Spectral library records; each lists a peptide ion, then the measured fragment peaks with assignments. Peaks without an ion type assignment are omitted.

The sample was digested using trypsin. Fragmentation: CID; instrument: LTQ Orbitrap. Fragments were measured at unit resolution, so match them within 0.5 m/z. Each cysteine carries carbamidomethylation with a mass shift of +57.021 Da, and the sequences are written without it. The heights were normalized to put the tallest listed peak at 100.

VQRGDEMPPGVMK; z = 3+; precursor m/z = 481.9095
380.3:100.0 <y7^2+>
628.5:51.2 <y6>
314.7:37.8 <y6^2+>
759.5:16.7 <y7>
816.4:16.2 <b7>
531.4:13.3 <y5>
408.6:12.2 <b7^2+>
629.5:10.5 <y6 isotope>
399.9:8.6 <b7-H2O^2+>
457.2:8.4 <b8^2+>
685.5:7.8 <b6>
760.6:4.7 <y7 isotope>
583.9:4.2 <b11^2+>
556.5:4.1 <b5>
609.0:3.5 <y11^2+>
817.3:3.4 <b7 isotope>
Match probability: 0.99

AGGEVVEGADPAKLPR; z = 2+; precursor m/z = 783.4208
681.5:100.0 <y6>
1053.6:26.6 <b12 or y10>
924.7:25.0 <y9>
1152.7:21.1 <y11>
626.5:20.9 <y12^2+>
885.5:16.2 <b10>
682.5:15.6 <y6 isotope>
925.6:13.4 <y9 isotope>
1035.5:10.5 <b12-H2O>
272.2:9.9 <y2>
1294.8:9.7 <b14>
774.8:8.2 <precursor-H2O^2+>
1251.8:6.8 <y12>
386.3:6.3 <a5>
642.4:4.7 <b7>
513.5:4.6 <y4>
385.5:4.3 <y3>
719.7:3.9 <y14^2+>
770.5:3.9 <b9>
297.2:3.6 <b4-H2O>
414.3:3.6 <b5>
1391.8:3.2 <b15>
485.4:3.2 <a6>
691.0:3.1 <y13^2+>
614.5:3.0 <a7>
1153.6:2.7 <y11 isotope>
867.5:2.6 <b10-H2O>
Match probability: 0.99

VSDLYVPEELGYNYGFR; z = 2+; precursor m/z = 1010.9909
1344.6:100.0 <y11>
1345.6:54.3 <y11 isotope>
677.4:17.8 <b6>
1443.7:13.5 <y12>
876.5:9.2 <y7>
578.4:8.7 <b5>
1444.7:8.5 <y12 isotope>
659.4:6.8 <b6-H2O>
560.3:5.4 <b5-H2O>
678.4:4.2 <b6 isotope>
1145.6:4.0 <b10>
656.5:3.8 <y5>
989.6:3.6 <y8>
877.5:3.5 <y7 isotope>
819.5:3.0 <y6>
1606.8:2.7 <y13>
542.4:2.4 <y4>
649.4:2.2 <a6>
579.5:1.8 <b5 isotope>
660.5:1.8 <b6-H2O isotope>
1146.5:1.7 <b10 isotope>
1607.7:1.7 <y13 isotope>
990.7:1.7 <y8 isotope>
1202.7:1.5 <b11>
657.5:1.1 <y5 isotope>
820.5:1.0 <y6 isotope>
Match probability: 0.99

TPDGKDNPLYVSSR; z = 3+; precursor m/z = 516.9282
611.3:100.0 <y5>
470.0:68.2 <b9^2+>
461.1:49.4 <b9-H2O^2+>
448.3:48.3 <y4>
612.5:26.6 <y5 isotope>
676.2:26.6 <y12^2+>
551.4:26.4 <b10^2+>
349.3:22.4 <y3>
483.5:22.4 <y13^3+>
542.7:20.5 <b10-H2O^2+ or b10-NH3^2+>
449.5:7.5 <y4 isotope>
600.8:7.1 <b11^2+>
618.6:5.8 <y11^2+>
938.5:5.7 <b9>
728.5:4.7 <b7>
244.2:3.4 <y2-H2O>
306.3:2.9 <y5^2+>
350.4:2.6 <y3 isotope>
499.5:2.4 <b5>
411.3:2.2 <y7^2+>
939.7:2.1 <b9 isotope>
Match probability: 0.99